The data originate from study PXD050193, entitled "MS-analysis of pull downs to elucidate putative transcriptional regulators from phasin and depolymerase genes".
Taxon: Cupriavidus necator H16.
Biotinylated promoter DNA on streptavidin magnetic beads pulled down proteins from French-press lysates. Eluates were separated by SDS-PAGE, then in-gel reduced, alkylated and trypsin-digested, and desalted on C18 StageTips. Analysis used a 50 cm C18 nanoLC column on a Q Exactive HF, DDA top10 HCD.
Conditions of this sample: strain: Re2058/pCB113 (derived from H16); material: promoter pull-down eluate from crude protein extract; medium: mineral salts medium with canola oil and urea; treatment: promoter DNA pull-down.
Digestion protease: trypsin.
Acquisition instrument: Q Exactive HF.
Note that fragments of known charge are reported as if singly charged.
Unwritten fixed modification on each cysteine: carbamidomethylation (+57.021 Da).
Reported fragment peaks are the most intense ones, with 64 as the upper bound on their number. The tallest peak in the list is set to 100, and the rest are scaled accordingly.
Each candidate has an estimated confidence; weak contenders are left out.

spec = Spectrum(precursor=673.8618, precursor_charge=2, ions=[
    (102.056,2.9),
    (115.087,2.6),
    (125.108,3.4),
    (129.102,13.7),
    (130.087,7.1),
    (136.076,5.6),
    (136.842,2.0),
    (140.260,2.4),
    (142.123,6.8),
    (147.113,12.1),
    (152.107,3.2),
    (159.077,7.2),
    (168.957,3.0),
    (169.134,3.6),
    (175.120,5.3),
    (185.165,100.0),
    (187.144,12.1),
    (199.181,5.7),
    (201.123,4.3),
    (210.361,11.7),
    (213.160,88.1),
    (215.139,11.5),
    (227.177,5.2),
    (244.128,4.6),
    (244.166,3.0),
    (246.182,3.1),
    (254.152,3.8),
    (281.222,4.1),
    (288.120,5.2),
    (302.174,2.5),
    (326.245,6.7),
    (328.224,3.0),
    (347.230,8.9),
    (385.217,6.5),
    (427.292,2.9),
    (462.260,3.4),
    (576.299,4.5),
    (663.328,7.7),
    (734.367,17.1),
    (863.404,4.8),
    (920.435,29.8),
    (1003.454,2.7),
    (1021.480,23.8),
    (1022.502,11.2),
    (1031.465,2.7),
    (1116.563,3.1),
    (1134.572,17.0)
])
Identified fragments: y1 +K = 147.113, y2 +V = 246.182, y3 +T = 347.230, y4 +D = 462.260, y5 +N = 576.299, y6 +S = 663.328, y7 +A = 734.367, y8 +E = 863.404, y9 +G = 920.435, y10 +T = 1021.480, y11 +L = 1134.572, b2 +VL = 213.160, b3 +L = 326.245, b4 +T = 427.292, y1-H2O = 129.102, y1-NH3 = 130.087, y11-H2O = 1116.563, a2 = 185.165, internal-TG = 159.077, internal-LT-CO = 187.144, internal-LL-CO = 199.181, internal-TV = 201.123, internal-LT = 215.139, internal-LL = 227.177, internal-TGE = 288.120, internal-LLT = 328.224, imm(E) = 102.056
Proposed peptides:
  VLLTGEASNDTVK | 99%
Modified residues: none; Formula: C57H99N15O22; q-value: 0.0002; Order not shown by the fragments: V1-L2